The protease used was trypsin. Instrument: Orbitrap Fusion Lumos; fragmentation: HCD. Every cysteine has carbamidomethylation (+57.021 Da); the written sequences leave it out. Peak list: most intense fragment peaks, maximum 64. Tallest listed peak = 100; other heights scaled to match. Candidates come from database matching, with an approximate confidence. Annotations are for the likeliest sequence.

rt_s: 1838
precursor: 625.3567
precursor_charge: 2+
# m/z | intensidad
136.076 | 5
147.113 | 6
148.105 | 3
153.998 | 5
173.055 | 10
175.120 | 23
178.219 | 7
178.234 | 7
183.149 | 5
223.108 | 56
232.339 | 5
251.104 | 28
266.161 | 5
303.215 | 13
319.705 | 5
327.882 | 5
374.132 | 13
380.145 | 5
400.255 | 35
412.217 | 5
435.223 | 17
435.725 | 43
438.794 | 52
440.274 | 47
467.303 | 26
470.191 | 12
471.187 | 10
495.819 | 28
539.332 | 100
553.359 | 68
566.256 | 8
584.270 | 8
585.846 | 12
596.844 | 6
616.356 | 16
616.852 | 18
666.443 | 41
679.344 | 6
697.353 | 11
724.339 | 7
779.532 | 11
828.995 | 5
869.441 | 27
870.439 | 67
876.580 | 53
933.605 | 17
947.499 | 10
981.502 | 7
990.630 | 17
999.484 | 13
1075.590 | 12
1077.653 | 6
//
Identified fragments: {"y1": 175.120, "y2": 303.215, "y3": 440.274, "y4": 553.359, "y5": 666.443, "y6": 779.532, "y7": 876.580, "y7^2": 438.794, "y8": 933.605, "y8^2": 467.303, "y9": 990.630, "y9^2": 495.819, "y10": 1077.653, "y10^2": 539.332, "y11^2": 596.844, "b2": 173.055, "b5": 374.132, "b6": 471.187, "b7": 584.270, "b8": 697.353, "b10": 947.499, "b11": 1075.590, "b7-18": 566.256, "b8-18": 679.344, "precursor-18^2": 616.356, "HK internal": 266.161, "precursor-18^2 iso1": 616.852}
Peptide: GDSGGPLIIHKR (confidence 99%)
Mods: none | Mass error: +4.0 ppm | Matched intensity: 62% | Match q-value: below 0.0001 | Precursor neutral mass: 1248.699 Da | Residues the ladder does not order: none